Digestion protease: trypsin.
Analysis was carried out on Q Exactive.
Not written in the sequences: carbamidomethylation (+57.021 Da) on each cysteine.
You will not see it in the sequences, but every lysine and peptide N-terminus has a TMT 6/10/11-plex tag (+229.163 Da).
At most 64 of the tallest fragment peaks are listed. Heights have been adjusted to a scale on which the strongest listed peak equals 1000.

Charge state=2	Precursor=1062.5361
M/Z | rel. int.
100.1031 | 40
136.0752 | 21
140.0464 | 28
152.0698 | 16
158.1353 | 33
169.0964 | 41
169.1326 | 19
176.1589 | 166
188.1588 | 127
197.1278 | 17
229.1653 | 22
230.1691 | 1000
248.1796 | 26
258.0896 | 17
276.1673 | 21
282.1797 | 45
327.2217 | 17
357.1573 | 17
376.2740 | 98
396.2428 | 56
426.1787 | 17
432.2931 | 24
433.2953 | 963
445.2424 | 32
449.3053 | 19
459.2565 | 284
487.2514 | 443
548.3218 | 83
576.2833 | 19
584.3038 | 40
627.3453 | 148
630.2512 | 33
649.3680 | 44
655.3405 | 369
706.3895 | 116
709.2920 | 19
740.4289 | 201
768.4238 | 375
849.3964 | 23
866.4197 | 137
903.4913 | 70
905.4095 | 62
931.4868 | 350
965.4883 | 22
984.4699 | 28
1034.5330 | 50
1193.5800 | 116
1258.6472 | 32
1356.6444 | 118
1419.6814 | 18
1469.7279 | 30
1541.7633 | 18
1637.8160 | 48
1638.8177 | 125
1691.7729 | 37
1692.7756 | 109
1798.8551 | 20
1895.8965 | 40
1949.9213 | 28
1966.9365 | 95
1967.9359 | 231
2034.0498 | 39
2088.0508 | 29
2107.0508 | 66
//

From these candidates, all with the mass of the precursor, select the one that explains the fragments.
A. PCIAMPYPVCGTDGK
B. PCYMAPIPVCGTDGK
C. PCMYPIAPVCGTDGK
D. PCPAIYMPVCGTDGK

Answer: D

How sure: very high
Annotation:
mz,ion
376.2740,y1
433.2953,y2
548.3218,y3
649.3680,y4
706.3895,y5
866.4197,y6
965.4883,y7
1193.5800,y9
1356.6444,y10
1469.7279,y11
1637.8160,y13
327.2217,b1
487.2514,b2
584.3038,b3
655.3405,b4
768.4238,b5
931.4868,b6
1258.6472,b9
1691.7729,b13
849.3964,y6-NH3
459.2565,a2
627.3453,a4
740.4289,a5
903.4913,a6
169.0964,internal-PA
169.1326,internal-PV-CO
197.1278,internal-PV
258.0896,internal-CP
282.1797,internal-PAI
357.1573,internal-PVC
445.2424,internal-PAIY
576.2833,internal-PAIYM
630.2512,internal-PVCGTD
136.0752,imm(Y)
230.1691,whole tag